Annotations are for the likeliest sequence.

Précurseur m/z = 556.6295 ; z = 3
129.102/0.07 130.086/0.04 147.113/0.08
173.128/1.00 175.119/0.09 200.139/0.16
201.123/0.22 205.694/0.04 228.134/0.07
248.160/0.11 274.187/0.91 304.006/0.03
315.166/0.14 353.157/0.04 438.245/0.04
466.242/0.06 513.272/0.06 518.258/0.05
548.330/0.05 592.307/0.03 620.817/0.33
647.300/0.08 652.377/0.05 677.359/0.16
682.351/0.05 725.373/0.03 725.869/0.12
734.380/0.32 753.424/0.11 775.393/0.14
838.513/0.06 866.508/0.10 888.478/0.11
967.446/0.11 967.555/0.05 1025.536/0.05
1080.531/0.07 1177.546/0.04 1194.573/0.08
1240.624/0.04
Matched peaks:
y1 +R: 175.119
y2 +V: 274.187
y4 +ED: 518.258
y5 +E: 647.300
y6 +K: 775.393
y7 +L: 888.478
y8 +H: 1025.536
y8^2+: 513.272
y10^2+ +GT: 592.307
y11 +G: 1240.624
y11^2+: 620.817
y12^2+ +L: 677.359
y13^2+ +N: 734.380
b2 +SL: 201.123
b3 +N: 315.166
y13-H2O^2+: 725.373
y13-NH3^2+: 725.869
b9-H2O^2+: 438.245
a2: 173.128
internal LN-CO: 200.139
internal LN: 228.134
internal GGTH: 353.157
Leading candidate: SLNLGGTHLKEEDVR
Estimated probability: 99%
Modified residues: none; Formula: C70H118N22O25; Error: +1.7 ppm; Backbone bonds with an ion: 11 of 14; Protein: NACHT, LRR and PYD domains-containing protein 5 (NLRP5, P59047); Protein positions: 841-855; Taxon: Homo sapiens; Observed mass: 1666.867 Da
Probable second peptide in the scan: RPELGVTLTK, charge 2, m/z 557.34; its peaks: y1 147.113, y2 248.160, b6 652.377, b7 753.424, b8 866.508, b9 967.555

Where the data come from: Source species: Homo sapiens. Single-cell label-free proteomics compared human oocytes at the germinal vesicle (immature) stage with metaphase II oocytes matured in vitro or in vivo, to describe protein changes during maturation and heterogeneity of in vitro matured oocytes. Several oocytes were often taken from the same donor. The sample: material: oocyte (single cell); time: germinal vesicle stage; treatment: none (immature). Protein digestion was performed with trypsin. Tandem mass spectra were obtained on Q Exactive HF by means of HCD fragmentation.